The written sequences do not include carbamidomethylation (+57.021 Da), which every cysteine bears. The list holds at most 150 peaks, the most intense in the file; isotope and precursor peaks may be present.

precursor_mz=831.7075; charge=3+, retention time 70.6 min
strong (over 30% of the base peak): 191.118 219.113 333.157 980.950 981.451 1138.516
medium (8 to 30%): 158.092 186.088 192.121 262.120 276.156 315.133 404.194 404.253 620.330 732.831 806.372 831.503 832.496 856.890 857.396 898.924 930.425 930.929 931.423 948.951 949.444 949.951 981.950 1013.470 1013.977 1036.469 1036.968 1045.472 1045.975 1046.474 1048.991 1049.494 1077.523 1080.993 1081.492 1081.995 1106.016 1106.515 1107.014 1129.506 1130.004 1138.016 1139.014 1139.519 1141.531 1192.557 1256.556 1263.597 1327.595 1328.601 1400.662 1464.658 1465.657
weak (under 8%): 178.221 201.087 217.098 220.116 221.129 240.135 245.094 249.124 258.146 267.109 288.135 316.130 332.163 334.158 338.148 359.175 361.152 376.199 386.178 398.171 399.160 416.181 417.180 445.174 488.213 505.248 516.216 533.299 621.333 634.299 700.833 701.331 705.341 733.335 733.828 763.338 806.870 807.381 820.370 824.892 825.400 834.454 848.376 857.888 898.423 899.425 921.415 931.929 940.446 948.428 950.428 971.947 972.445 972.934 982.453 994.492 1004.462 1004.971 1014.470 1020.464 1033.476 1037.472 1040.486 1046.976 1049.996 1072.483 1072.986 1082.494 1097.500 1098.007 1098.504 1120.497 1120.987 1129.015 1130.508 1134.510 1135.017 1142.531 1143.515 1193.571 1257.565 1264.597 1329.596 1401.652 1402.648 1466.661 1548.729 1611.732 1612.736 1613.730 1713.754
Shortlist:
1) AFNAETFTFHADM[+15.9949]CTLSEKEK	99%
Modified residues: oxidation on M13 | Formula: C108H161N27O37S2 | Monoisotopic mass: 2492.0988 Da | Bonds covered: 17 of 20 | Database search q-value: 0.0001 | Order not shown by the fragments: A1-F2, T15-L16, E20-K21
Marked peaks:
158.092 NA-CO internal
186.088 NA internal
191.118 a2
192.121 a2 13C
201.087 AE internal
219.113 b2
220.116 b2 13C
221.129 TF-CO internal
249.124 TF internal
258.146 y2-H2O
262.120 FN internal
276.156 y2
315.133 NAE internal
316.130 b3-NH3
333.157 b3
334.158 b3 13C
376.199 a4
404.194 b4
404.253 y3
416.181 NAET internal
516.216 b5-NH3
533.299 y4
620.330 y5
621.333 y5 13C
700.833 y12-CH4SO^2
701.331 y12-CH4SO^2 13C
732.831 y12^2
733.335 y12^2 13C
763.338 b7-H2O
806.372 y13^2
806.870 y13^2 13C
824.892 y14-CH4SO^2
825.400 y14-CH4SO^2 13C
834.454 y7
848.376 y14-NH3^2
856.890 y14^2
857.396 y14^2 13C
898.423 y15-CH4SO^2
898.924 y15-CH4SO^2 13C
899.425 y15-CH4SO^2 13C2
921.415 y15-H2O^2
930.425 y15^2
930.929 y15^2 13C
931.423 y15^2 13C2
931.929 y15^2 13C3
948.951 y16-CH4SO^2
971.947 y16-H2O^2
972.445 y16-NH3^2
980.950 y16^2
981.451 y16^2 13C
981.950 y16^2 13C2
982.453 y16^2 13C3
994.492 y8
1013.470 y17-CH4SO^2
1013.977 y17-CH4SO^2 13C
1014.470 y17-CH4SO^2 13C2
1036.469 y17-H2O^2
1036.968 y17-H2O^2 13C
1037.472 y17-H2O^2 13C2
1045.472 y17^2
1045.975 y17^2 13C
1046.474 y17^2 13C2
1046.976 y17^2 13C3
1048.991 y18-CH4SO^2
1049.494 y18-CH4SO^2 13C
1049.996 y18-CH4SO^2 13C2
1072.483 y18-NH3^2
1072.986 y18-NH3^2 13C
1080.993 y18^2
1081.492 y18^2 13C
1081.995 y18^2 13C2
1082.494 y18^2 13C3
1106.016 y19-CH4SO^2
1106.515 y19-CH4SO^2 13C
1107.014 y19-CH4SO^2 13C2
1129.015 y19-H2O^2
1129.506 y19-NH3^2
1130.004 y19-NH3^2 13C
1130.508 y19-NH3^2 13C2
1138.016 y19^2
1138.516 y19^2 13C
1139.014 y19^2 13C2
1139.519 y19^2 13C3
1141.531 y9
1142.531 y9 13C
1192.557 y10-CH4SO
1193.571 y10-CH4SO 13C
1256.556 y10
1257.565 y10 13C
1263.597 y11-CH4SO
1264.597 y11-CH4SO 13C
1327.595 y11
1328.601 y11 13C
1329.596 y11 13C2
1400.662 y12-CH4SO
1464.658 y12
1465.657 y12 13C
1466.661 y12 13C2
1611.732 y13
1612.736 y13 13C
1613.730 y13 13C2

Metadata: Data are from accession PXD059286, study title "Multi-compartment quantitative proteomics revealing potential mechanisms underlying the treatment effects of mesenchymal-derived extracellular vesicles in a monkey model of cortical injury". Source species: Macaca mulatta. Sample details: material: depleted plasma; health: cortical injury of primary motor cortex; time: 14 days after injury (before second infusion). Proteins were subjected to digestion with trypsin. Instrument: Orbitrap Fusion Lumos; fragmentation: HCD.